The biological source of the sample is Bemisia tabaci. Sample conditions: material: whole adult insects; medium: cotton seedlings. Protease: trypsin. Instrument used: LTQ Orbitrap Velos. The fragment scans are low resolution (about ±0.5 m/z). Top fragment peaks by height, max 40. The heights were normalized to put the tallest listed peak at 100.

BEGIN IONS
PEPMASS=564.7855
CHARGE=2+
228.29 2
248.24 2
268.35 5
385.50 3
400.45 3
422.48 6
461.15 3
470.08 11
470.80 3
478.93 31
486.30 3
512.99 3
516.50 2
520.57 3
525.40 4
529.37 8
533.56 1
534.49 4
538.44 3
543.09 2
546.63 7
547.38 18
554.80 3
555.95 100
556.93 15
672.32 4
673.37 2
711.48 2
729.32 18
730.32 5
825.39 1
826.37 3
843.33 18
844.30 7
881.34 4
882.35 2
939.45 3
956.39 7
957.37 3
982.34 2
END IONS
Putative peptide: ATLNGDATHTK (prob. 0.99)
Explained intensity: 68%
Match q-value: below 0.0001
Explained peaks:
| m/z | ion |
|---|---|
| 555.95 | precursor-H2O^2 |
| 478.93 | y(9)^2 |
| 843.33 | y(8) |
| 729.32 | y(7) |
| 529.37 | y(10)^2 |
| 844.30 | y(8)+i |
| 956.39 | y(9) |
| 730.32 | y(7)+i |
| 881.34 | b(9) |
| 672.32 | y(6) |
| 486.30 | y(4) |
| 826.37 | y(8)-NH3 |
| 957.37 | y(9)+i |
| 939.45 | y(9)-NH3 |
| 248.24 | y(2) |
| 982.34 | b(10) |
| 882.35 | b(9)+i |
| 673.37 | y(6)+i |